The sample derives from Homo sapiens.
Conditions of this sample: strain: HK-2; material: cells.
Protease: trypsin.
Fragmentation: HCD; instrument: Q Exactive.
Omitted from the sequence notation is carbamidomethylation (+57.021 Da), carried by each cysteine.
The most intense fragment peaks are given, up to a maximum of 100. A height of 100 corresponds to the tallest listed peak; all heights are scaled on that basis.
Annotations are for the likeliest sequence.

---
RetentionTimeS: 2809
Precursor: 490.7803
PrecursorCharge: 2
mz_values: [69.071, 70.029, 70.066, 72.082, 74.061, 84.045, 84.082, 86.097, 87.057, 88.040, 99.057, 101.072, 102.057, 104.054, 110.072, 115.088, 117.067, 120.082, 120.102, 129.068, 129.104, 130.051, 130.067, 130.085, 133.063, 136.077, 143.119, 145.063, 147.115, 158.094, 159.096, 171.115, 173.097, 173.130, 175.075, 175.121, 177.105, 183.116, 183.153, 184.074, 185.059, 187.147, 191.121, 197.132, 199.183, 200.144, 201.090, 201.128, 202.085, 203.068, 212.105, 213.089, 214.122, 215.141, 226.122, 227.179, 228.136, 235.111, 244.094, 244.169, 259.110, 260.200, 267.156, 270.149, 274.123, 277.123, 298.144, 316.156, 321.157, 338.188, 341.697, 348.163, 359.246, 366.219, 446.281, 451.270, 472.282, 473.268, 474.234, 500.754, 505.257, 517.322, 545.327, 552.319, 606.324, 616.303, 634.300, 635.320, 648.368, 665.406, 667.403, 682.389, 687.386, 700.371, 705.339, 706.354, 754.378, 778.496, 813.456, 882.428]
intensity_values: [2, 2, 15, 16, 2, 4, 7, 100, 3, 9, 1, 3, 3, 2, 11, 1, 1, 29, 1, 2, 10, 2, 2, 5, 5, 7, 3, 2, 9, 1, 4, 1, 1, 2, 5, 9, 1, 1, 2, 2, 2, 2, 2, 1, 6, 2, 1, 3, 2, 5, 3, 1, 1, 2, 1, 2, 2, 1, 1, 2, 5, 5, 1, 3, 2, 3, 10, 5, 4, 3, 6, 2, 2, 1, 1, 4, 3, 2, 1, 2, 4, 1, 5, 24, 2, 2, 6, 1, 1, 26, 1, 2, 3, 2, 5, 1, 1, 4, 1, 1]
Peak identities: 74.061 (imm(T)); 86.097 (imm(L/I)); 88.040 (a1); 136.077 (imm(Y)); 158.094 (y1-NH3); 175.075 (a2); 175.121 (y1); 185.059 (b2-H2O); 187.147 (int. IT-CO); 197.132 (int. IT-H2O); 199.183 (int. II-CO); 203.068 (b2); 215.141 (int. IT); 227.179 (int. II); 298.144 (b3-H2O); 316.156 (b3); 321.157 (y2-NH3); 338.188 (y2); 451.270 (y3); 552.319 (y4); 648.368 (y5-NH3); 665.406 (y5); 778.496 (y6)
Best match: DSIITIYR
Match confidence: 99%
Modified residues: none; Formula: C44H73N11O14; Explained intensity: 47%; Backbone bonds with an ion: 6 of 7; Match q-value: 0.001; Species: Homo sapiens; Peptide ends: one end was not made by the enzyme